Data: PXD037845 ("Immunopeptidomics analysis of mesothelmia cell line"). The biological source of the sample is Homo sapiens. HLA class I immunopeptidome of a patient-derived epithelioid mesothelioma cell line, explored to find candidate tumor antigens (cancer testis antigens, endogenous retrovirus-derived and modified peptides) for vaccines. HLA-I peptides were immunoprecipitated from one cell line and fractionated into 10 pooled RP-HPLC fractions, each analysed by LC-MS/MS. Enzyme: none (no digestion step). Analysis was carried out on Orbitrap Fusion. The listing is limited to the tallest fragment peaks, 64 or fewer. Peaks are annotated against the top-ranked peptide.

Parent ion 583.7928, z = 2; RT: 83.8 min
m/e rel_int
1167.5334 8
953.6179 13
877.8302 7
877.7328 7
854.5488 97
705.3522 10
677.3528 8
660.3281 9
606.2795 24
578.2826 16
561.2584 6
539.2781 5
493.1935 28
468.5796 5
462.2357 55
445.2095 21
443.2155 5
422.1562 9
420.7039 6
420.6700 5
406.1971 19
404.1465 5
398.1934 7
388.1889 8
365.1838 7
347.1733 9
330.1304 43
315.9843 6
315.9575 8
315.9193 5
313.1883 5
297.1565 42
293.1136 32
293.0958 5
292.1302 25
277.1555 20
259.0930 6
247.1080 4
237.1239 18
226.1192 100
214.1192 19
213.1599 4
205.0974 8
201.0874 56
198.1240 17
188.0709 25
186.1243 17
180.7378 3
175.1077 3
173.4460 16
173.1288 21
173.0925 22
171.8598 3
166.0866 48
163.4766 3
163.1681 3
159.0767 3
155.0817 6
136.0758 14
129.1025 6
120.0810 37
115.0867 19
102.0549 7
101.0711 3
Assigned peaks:
| m/z | ion |
|---|---|
| 166.09 | y1 +F |
| 237.12 | y2 +A |
| 365.18 | y3 +Q |
| 462.24 | y4 +P |
| 201.09 | b2 +AE |
| 330.13 | b3 +E |
| 493.19 | b4 +Y |
| 606.28 | b5 +L |
| 705.35 | b6 +V |
| 347.17 | y3-H2O |
| 445.21 | y4-NH3 |
| 173.09 | a2 |
| 578.28 | a5 |
| 677.35 | a6 |
| 297.16 | internal PQA |
| 388.19 | internal EYL-H2O |
| 404.15 | internal EEY-H2O |
| 406.20 | internal EYL |
| 422.16 | internal EEY |
| 101.07 | Imm-Q |
| 102.05 | Imm-E |
| 120.08 | Imm-F |
| 136.08 | Imm-Y |
Matches:
1. AEEYLVPQAF, 99%
Mods: none
Molecular formula: C55H79N11O17
Mass error: +4.7 ppm
Matched intensity: 47%
Cleavages seen: 8 of 9
Source protein: Receptor tyrosine-protein kinase erbB-4 (ERBB4, Q15303)
Location: 1019-1028
Protein's organism: Homo sapiens
Precursor neutral mass: 1165.571 Da
Order not fixed by the main ion series: A1-E2